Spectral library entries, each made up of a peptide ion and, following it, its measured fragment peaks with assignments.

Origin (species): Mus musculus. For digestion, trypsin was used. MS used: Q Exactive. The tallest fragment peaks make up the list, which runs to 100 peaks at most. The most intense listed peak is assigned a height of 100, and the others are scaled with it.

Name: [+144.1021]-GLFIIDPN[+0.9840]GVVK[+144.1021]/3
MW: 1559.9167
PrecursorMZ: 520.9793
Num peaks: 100
110.071 9
120.081 18 immonium F
129.102 4
130.065 8
136.076 8
145.108 14 tag ion
149.045 2
159.092 4
175.119 7
183.149 3
185.092 12 internal DP-CO
191.118 2
199.180 3
202.129 6 b1
211.144 2
213.087 21 internal DP
217.133 4
228.182 6
229.118 6 internal ID
230.198 2
233.165 2
245.129 3
246.193 3
249.159 2
255.145 2
258.192 4
270.108 14 internal PN[+0.9840]G
272.125 2 internal N[+0.9840]GV
281.051 4
283.047 3
287.220 8 a2
289.210 2
291.215 83 y1
299.062 4
301.058 3
301.199 4
315.215 25 b2
323.171 15
328.113 4 internal DPN[+0.9840]
341.181 9
345.225 4
348.237 2
351.166 2
369.176 4 internal PN[+0.9840]GV
373.221 5
374.251 5
378.246 2
379.730 8 y6^2
385.136 3 internal DPN[+0.9840]G
388.279 4
390.283 79 y2
392.263 8
402.244 5
414.282 3
417.035 2
421.257 2
422.255 5
431.274 3
434.288 29 a3
438.282 7
440.260 2
460.283 4
461.279 5
462.283 100 b3
476.297 3
479.296 2
489.352 7 y3
492.292 3
502.264 7
532.321 4
535.339 2
537.314 3
545.370 3
546.373 41 y4
551.367 6
560.332 2
563.330 3
573.300 25
573.362 3
574.366 4
575.367 62 b4
584.353 2
589.347 5
622.297 2
623.300 3
643.391 4
644.379 4 y5-NH3
661.401 24 y5
672.369 17
688.452 10 b5
689.374 3
698.391 2
698.440 2
740.441 5
758.453 18 y6
774.465 4
785.455 3
795.488 3
802.477 2
803.478 29 b6
Confidence: very high

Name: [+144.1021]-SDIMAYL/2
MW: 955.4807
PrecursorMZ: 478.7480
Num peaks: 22
104.053 3 immonium M
119.049 3
132.102 19 y1
136.076 100 immonium Y
207.113 6 internal AY-CO
232.141 2 b1
235.108 1 internal AY
275.184 2
278.139 1
295.165 9 y2
345.166 1
346.166 2
347.168 71 b2
432.257 6 a3
459.252 2
460.252 70 b3
563.298 12 a4
590.292 2
591.293 53 b4
634.336 2 a5
661.328 1
662.331 24 b5
Confidence: very high

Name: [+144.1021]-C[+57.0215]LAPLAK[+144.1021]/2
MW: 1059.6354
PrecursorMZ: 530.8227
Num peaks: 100
110.071 1
145.109 18 tag ion
159.086 1
162.135 2
169.097 1 internal AP
174.134 1
175.119 3
183.149 4 internal PL-CO
202.130 5
211.144 4 internal PL
218.162 1
228.183 3
246.127 3
246.156 2
246.192 1
249.127 2
273.167 2
274.122 3
277.145 20 a1
282.181 6 internal LAP
287.219 2
291.215 44 y1
304.138 1
305.140 43 b1
315.215 3
316.174 3
327.215 3
341.145 1
342.184 4
345.159 5
345.225 1 y2-NH3
353.218 1 internal APLA
360.247 1
361.251 1
362.252 45 y2
384.188 2
387.247 3
388.269 1
390.229 7 a2
393.241 3
402.247 4
402.284 1
404.299 1
407.238 2
415.242 5
416.262 1
417.244 2
418.224 26 b2
420.258 3
428.286 5
433.198 3
442.211 1
445.216 1
455.273 3
458.761 2
459.231 1
461.266 7 a3
472.760 2
475.336 12 y3
481.765 7
485.321 3
488.256 1
489.261 36 b3
500.329 1
515.334 1
516.334 2
518.288 2
521.822 1 prec-H2O^2
527.299 1
528.332 2
533.339 3
546.283 4
554.380 2 y4-H2O
555.295 1
571.387 4
572.389 100 y4
586.309 5 b4
625.415 2
642.423 1
643.426 27 y5
646.425 3
659.369 3
674.330 1
699.400 3 b5
744.444 2
745.437 4
756.510 12 y6
770.434 2 b6
787.414 1
796.445 2
816.440 5
818.419 3
825.531 1
873.460 2
898.533 1
899.525 2
915.473 3
915.547 3
916.544 35
917.486 11
Confidence: very high